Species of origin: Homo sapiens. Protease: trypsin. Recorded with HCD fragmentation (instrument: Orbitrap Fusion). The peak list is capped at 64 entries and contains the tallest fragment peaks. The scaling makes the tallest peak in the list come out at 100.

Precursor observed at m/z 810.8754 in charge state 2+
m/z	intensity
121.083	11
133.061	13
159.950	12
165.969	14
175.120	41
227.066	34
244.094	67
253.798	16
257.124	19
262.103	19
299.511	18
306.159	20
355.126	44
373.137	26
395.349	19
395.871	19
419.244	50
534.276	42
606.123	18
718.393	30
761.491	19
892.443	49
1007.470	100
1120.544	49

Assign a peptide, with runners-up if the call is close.
[Acetyl]-SDQQLDC[Propionamide]ALDLMR (prob. 0.99)

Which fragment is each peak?
y8 (1007.470), internal DQ (244.094), y3 (419.244), y9 (1120.544), y7 (892.443), b3-18 (355.126), y4 (534.276), y1 (175.120), b2-18 (227.066), y6 (718.393), b3 (373.137), y2 (306.159), internal QQ (257.124)

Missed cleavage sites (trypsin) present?
None.

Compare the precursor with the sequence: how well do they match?
With a calculated m/z of 810.8714, the error comes to +4.9 ppm.

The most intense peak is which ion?
m/z 1007.470 is assigned as y8, that is, the last 8 residues (DCALDLMR), charge 1+.

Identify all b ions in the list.
b3.